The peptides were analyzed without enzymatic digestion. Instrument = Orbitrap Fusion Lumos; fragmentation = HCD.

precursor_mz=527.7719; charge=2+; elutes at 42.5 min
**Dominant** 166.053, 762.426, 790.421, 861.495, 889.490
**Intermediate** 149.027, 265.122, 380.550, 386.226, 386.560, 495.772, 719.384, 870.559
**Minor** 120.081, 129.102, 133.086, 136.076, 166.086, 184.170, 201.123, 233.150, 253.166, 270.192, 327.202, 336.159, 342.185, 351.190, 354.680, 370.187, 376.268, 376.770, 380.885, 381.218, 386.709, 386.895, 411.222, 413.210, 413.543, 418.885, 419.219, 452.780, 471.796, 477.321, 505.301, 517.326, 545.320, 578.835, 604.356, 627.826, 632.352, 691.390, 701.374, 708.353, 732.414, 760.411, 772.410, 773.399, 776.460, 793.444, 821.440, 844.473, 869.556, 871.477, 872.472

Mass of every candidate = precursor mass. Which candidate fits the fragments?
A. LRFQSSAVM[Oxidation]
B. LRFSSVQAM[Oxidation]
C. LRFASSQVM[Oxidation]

Chosen: A (LRFQSSAVM[Oxidation]).

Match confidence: 99%
Labelled peaks: 166.053: y1, 790.421: b7, 889.490: b8, 861.495: a8, 762.426: a7, 265.122: y2, 495.772: p-CH4SO++, 719.384: b6, 545.320: b4, 201.123: y2-CH4SO, 701.374: b6-H2O, 120.081: imm F, 632.352: b5, 386.709: b7-H2O++, 253.166: b2-NH3, 691.390: a6, 772.410: b7-H2O, 773.399: b7-NH3, 351.190: b6-H2O++, 270.192: b2, 336.159: y3, 604.356: a5, 517.326: a4, 871.477: b8-H2O